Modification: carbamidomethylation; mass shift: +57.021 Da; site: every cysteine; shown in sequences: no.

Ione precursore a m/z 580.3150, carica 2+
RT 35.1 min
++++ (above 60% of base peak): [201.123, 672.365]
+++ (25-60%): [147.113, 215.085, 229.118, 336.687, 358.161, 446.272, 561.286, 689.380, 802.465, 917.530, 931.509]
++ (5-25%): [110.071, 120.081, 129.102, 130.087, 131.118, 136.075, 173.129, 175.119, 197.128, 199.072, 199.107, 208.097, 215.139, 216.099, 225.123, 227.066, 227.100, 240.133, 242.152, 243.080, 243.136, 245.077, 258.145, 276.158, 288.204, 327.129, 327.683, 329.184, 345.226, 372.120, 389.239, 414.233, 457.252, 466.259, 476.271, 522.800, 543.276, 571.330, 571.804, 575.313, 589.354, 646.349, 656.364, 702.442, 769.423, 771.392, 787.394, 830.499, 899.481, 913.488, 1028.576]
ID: DLELKGDIEK [0.99]
Calculated monoisotopic mass: 1158.6132 Da
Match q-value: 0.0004
Precursor neutral mass: 1158.615 Da
Order taken from the database: none
Assigned peaks: {"y(1)-H2O": 129.102, "y(1)-NH3": 130.087, "y(1)": 147.113, "a(2)": 201.123, "int(LE-CO)": 215.139, "int(LE-H2O)": 225.123, "b(2)": 229.118, "int(LE)": 243.136, "y(2)-H2O": 258.145, "y(2)": 276.158, "b(3)": 358.161, "y(3)": 389.239, "int(LKGD)": 414.233, "y(8)-H2O 2+": 457.252, "y(8) 2+": 466.259, "y(9) 2+": 522.800, "y(5)-H2O": 543.276, "y(5)": 561.286, "p-NH3 2+": 571.804, "b(6)": 656.364, "y(6)": 689.380, "b(7)": 771.392, "y(7)": 802.465, "y(8)": 931.509}

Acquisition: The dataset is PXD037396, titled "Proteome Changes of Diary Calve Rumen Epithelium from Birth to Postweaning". The analysed material came from Bos taurus. The sample: strain: Holstein; material: rumen epithelium. Digested with trypsin. MS instrument: Q Exactive HF | fragmentation: HCD.